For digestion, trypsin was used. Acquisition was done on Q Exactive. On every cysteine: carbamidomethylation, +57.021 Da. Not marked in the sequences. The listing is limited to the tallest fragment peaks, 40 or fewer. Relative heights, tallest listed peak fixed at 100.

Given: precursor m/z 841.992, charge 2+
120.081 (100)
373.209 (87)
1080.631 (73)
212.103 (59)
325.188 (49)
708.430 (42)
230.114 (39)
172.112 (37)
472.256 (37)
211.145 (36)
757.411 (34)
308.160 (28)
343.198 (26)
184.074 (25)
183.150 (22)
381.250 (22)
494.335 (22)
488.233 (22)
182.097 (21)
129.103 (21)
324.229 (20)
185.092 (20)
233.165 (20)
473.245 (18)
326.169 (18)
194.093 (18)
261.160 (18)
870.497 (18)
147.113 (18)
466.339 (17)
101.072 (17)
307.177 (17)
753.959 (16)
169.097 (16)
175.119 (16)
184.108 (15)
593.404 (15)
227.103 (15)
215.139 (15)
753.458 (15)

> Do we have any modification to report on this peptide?
Modifications to report: none.

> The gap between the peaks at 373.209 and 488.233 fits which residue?
Observed difference: 115.024. Matching residue: aspartate (D). Residue mass: 115.027.

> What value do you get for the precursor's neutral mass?
By the relation M = (m/z − 1.00728) × 2, M is 1681.969 Da.

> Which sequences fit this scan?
{"QTIFLPLIGLVDPEK": "firm, 99%"}

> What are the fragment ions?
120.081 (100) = imm. F
373.209 (87) = y(3)+
1080.631 (73) = y(10)+
212.103 (59) = b(2)-H2O+
325.188 (49) = b(3)-H2O+
708.430 (42) = unknown
230.114 (39) = b(2)+
172.112 (37) = unknown
472.256 (37) = b(4)-H2O+
211.145 (36) = int LP
757.411 (34) = y(7)+
308.160 (28) = unknown
343.198 (26) = b(3)+
184.074 (25) = unknown
183.150 (22) = int LP-CO
381.250 (22) = int PLIG
494.335 (22) = int PLIGL
488.233 (22) = y(4)+
182.097 (21) = unknown
129.103 (21) = y(1)-H2O+
324.229 (20) = int LPL
185.092 (20) = unknown
233.165 (20) = int IF-CO
473.245 (18) = b(4)-NH3+
326.169 (18) = b(3)-NH3+
194.093 (18) = unknown
261.160 (18) = int IF
870.497 (18) = y(8)+
147.113 (18) = y(1)+
466.339 (17) = unknown
101.072 (17) = a(1)+
307.177 (17) = unknown
753.959 (16) = unknown
169.097 (16) = unknown
175.119 (16) = unknown
184.108 (15) = unknown
593.404 (15) = int PLIGLV
227.103 (15) = int PE
215.139 (15) = int TI
753.458 (15) = unknown

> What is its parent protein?
26S proteasome regulatory subunit 6A (rpt-5, Q7RZ60), residues 151 to 165.